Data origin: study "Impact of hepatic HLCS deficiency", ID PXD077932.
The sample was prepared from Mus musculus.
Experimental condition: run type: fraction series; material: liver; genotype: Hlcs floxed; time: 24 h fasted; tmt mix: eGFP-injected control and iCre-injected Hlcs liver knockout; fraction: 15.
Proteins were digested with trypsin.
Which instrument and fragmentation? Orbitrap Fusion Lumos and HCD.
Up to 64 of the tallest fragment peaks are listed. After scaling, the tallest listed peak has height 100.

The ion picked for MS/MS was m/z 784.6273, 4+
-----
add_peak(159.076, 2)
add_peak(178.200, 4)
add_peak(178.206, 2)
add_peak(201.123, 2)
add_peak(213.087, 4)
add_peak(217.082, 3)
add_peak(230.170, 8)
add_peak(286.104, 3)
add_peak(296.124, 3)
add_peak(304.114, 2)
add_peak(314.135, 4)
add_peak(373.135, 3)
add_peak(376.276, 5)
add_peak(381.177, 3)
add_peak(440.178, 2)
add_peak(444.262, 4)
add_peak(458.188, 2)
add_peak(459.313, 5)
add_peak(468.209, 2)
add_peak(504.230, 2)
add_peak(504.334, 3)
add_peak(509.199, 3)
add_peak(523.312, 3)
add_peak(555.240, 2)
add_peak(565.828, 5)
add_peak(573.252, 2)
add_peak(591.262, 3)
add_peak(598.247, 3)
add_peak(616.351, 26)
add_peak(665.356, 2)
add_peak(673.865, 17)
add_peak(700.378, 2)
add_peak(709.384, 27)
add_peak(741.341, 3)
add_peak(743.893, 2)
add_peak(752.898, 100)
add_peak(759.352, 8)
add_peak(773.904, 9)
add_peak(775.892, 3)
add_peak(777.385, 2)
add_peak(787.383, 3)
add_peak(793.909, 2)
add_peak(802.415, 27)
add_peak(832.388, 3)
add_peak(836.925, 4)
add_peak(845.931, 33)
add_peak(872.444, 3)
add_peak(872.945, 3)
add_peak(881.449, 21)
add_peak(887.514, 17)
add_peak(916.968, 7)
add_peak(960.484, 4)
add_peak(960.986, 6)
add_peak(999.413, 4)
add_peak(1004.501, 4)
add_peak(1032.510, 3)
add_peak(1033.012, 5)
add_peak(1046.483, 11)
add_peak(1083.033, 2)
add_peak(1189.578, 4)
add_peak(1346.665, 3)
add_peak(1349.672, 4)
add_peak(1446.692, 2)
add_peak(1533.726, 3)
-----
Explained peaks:
ion	m/z
y1 +K[+229.1629]	376.276
y2 +Q	504.334
y6	887.514
y6 2+	444.262
y8 2+ +SR	565.828
y9 2+ +T	616.351
y10 2+ +D	673.865
y11 2+ +A	709.384
y12 2+ +E	773.904
y13 2+ +G	802.415
y14 2+ +S	845.931
y15 2+ +A	881.449
y16 2+ +A	916.968
y17 2+ +S	960.484
y19 2+ +GS	1032.510
y20 2+ +T	1083.033
b2 +LS	201.123
b5 +SSE	504.230
b6 +S	591.262
b8 +PA	759.352
y10-NH3 2+	665.356
y11-H2O 2+	700.378
y13-NH3 2+	793.909
y14-H2O 2+	836.925
y15-H2O 2+	872.444
y15-NH3 2+	872.945
b6-H2O	573.252
b8-H2O	741.341
internal TG	159.076
internal PD	213.087
internal SE	217.082
internal SSE-H2O	286.104
internal ESP-H2O	296.124
internal SSE	304.114
internal ESP	314.135
internal GEAD	373.135
internal PAPD	381.177
internal PDTGS	458.188
whole tag	230.170
y17 2+ isotope	960.986
y19 2+ isotope	1033.012
Potential peptides:
1. LSSSESPAPDTGSSAASGEADTSRPGTQQK[+229.1629] (prob. 99%)
Modifications: a TMT 6/10/11-plex tag on K30
Calculated mass: 3134.4803 Da
Precursor error: -0.1 ppm
Backbone bonds with an ion: 19 of 29
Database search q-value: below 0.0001
From protein: Kinesin-like protein KIF21A (Kif21a, Q9QXL2)
Residues: 854-883
Observed mass: 3134.480 Da
Residues the ladder does not order: L1-S2, S3-E5, P7-A8, P9-D10, G12-S13, S23-R24, P25-Q28